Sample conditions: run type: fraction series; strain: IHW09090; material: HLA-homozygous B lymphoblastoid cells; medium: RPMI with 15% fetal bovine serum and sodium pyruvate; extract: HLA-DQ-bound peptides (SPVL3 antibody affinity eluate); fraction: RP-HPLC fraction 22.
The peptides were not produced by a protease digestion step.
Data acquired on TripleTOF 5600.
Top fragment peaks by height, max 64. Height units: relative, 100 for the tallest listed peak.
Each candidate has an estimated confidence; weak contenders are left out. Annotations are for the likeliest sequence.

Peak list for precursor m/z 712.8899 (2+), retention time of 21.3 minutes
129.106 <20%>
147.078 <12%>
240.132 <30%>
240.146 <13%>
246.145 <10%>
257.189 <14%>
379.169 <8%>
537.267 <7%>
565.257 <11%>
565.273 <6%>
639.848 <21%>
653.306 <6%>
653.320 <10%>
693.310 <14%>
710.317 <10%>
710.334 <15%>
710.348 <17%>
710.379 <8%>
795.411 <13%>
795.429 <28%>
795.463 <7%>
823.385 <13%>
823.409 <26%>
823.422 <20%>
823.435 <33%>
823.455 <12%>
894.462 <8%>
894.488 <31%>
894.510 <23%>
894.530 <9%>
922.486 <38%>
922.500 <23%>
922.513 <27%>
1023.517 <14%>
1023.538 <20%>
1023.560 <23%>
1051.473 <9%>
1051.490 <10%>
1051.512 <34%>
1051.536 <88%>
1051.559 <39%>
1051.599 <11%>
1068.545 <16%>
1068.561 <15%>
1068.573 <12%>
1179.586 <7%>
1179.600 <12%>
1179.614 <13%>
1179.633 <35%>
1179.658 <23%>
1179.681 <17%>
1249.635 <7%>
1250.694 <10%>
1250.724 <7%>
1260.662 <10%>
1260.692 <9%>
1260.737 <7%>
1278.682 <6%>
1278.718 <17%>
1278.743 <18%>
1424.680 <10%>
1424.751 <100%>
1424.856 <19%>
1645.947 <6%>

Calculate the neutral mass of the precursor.
1423.765 Da, which is the difference m/z − 1.00728 multiplied by 2.

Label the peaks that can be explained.
y1+: 147.08
a2+: 240.15
y2+: 246.15
b3-NH3+: 379.17
b4-NH3+: 565.26
b11++: 639.85
b5+: 653.32
b6-NH3+: 693.31
b6+: 710.33
a7+: 795.43
b7+: 823.42
b8+: 922.49
a9+: 1023.54
b9+: 1051.54
b10+: 1179.63
a11+: 1250.69
b11-H2O+: 1260.69
b11+: 1278.68

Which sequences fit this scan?
- [Gln->pyro-Glu]-QRQWAGLVEKVQ, 99%

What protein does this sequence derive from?
Apolipoprotein E (APOE, P02649), residues 291 to 302.

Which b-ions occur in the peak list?
b5, b6, b7, b8, b9, b10 and b11.